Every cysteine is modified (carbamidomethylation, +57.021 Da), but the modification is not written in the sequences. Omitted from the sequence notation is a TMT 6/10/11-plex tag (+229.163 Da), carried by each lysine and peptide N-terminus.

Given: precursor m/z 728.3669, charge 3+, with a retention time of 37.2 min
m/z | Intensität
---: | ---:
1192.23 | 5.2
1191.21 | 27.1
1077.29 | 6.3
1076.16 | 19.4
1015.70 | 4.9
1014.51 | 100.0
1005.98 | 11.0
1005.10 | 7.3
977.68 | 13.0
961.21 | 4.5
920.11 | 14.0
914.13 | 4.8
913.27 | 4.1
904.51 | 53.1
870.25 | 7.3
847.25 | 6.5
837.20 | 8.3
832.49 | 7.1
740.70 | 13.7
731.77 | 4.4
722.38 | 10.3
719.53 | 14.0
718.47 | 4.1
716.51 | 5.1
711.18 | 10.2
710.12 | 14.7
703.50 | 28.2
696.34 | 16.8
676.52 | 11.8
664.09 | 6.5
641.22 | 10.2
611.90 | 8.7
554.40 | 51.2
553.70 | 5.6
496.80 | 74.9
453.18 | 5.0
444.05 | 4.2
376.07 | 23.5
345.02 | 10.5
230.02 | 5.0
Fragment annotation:
- y5++, 496.80
- b13++, 904.51
- y6++, 554.40
- b9, 1191.21
- y1, 376.07
- b8, 1076.16
- y13++, 920.11
- y9++, 740.70
- y8++, 676.52
- b1, 345.02
- parent-H2O+++, 722.38
- y7++, 611.90
- y12++, 870.25
- b12++, 847.25
- b8 isotope, 1077.29
- b9 isotope, 1192.23
- y4++, 453.18
- b7, 961.21
- y9-H2O++, 731.77
- b2, 444.05
Proposed peptide: DVGSDEEDDSGKDK
Probability correct: 99%
Mods: only the fixed ones
Precursor error: -2.6 ppm
Matched intensity: 56%
Backbone bonds with an ion: 10 of 13
Taxon: Mus musculus
Neutral mass: 2182.079 Da
Cleavage: one end was not made by the enzyme

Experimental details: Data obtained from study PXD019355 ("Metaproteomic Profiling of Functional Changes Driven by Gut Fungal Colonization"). Source species: Mus musculus. Experimental condition: material: jejunal tissue. Cleavage enzyme: trypsin. Data were collected with CID fragmentation on Orbitrap Fusion Lumos. Low-resolution MS/MS; allow 0.5 m/z on fragment masses.